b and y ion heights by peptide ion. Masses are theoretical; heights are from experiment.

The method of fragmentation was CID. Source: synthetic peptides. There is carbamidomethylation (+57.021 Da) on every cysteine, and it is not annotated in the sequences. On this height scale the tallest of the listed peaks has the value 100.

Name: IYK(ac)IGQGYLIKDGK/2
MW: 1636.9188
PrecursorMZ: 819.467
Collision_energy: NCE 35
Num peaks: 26
277.155 5 b2
319.161 9 y3
447.260 80 b3
483.258 2 b8^2+
539.798 2 y10^2+
560.340 16 y5
596.342 5 b10^2+
617.366 7 b5
660.390 2 b11^2+
673.424 23 y6
681.393 42 y12^2+
717.903 4 b12^2+
745.424 7 b6
746.414 5 b13^2+
762.925 24 y13^2+
802.446 12 b7
836.488 5 y7
893.509 27 y8
965.509 7 b8
1021.568 10 y9
1078.593 100 b9
1191.673 75 y11
1319.772 2 b11
1361.779 8 y12
1434.799 36 b12
1491.821 6 b13

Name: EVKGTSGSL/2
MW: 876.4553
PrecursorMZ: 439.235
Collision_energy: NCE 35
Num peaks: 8
132.102 80 y1
219.134 60 y2
229.118 20 b2
276.155 60 y3
363.187 80 y4
521.257 40 y6
649.352 100 y7
746.368 40 b8

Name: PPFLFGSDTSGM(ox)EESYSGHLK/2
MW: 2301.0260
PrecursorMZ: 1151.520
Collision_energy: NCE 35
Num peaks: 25
455.265 17 b4
541.309 17 y5
602.334 25 b5
659.355 8 b6
704.373 8 y6
791.405 33 y7
861.414 100 b8
920.447 17 y8
962.462 17 b9
1021.925 75 b19^2+
1049.494 25 b10
1054.468 17 y19^2+
1078.468 75 b20^2+
1102.994 33 y20^2+
1106.515 8 b11
1253.551 17 b12
1340.579 17 y12
1382.593 17 b13
1441.626 83 y13
1511.636 17 b14
1556.653 17 y14
1643.685 17 y15
1700.707 33 y16
1847.775 17 y17
1848.763 8 b17

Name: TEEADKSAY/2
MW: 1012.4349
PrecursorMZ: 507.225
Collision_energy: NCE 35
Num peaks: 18
182.081 18 y1
231.098 42 b2
234.626 1 y4^2+
253.118 7 y2
340.150 2 y3
360.140 13 b3
392.180 5 y7^2+
416.688 10 b8^2+
431.177 8 b4
456.701 4 y8^2+
468.245 9 y4
546.204 5 b5
583.272 16 y5
654.309 29 y6
674.299 5 b6
761.331 9 b7
783.352 100 y7
832.368 40 b8